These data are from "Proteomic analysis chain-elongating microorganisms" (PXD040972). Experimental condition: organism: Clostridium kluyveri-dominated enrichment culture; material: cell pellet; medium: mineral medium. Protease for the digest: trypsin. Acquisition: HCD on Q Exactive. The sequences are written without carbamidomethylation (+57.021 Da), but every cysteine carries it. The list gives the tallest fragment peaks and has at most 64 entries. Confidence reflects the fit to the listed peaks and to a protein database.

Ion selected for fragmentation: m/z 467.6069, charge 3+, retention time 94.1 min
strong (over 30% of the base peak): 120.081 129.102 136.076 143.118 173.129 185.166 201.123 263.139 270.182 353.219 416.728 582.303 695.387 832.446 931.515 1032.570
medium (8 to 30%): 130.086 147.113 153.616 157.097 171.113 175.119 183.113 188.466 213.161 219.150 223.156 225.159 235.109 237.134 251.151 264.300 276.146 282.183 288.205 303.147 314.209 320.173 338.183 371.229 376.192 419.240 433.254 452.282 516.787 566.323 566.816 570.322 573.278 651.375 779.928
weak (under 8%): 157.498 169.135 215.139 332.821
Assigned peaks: [(263.139, "y2+"), (419.240, "y3+"), (582.303, "y4+"), (695.387, "y5+"), (832.446, "y6+"), (416.728, "y6++"), (931.515, "y7+"), (1032.570, "y8+"), (516.787, "y8++"), (566.323, "y9++"), (651.375, "y11++"), (157.097, "b2+"), (270.182, "b3+"), (452.282, "b5-H2O+"), (129.102, "a2+"), (143.118, "int GL-CO"), (171.113, "int GL"), (173.129, "int VT-CO"), (183.113, "int VT-H2O"), (185.166, "int LV-CO"), (201.123, "int VT"), (213.161, "int LV"), (223.156, "int HL-CO"), (237.134, "int VH"), (251.151, "int HL"), (314.209, "int LVT"), (320.173, "int YR"), (338.183, "int TVH"), (371.229, "int GLVT"), (433.254, "int LYR"), (120.081, "imm(F)"), (136.076, "imm(Y)")]
Peptide: VGLVTVHLYRPF
P(correct): 99%
Explained intensity: 80%
Bonds covered: 10 of 11
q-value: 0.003
Measured neutral mass: 1399.799 Da
Cleavage: one end was not made by the enzyme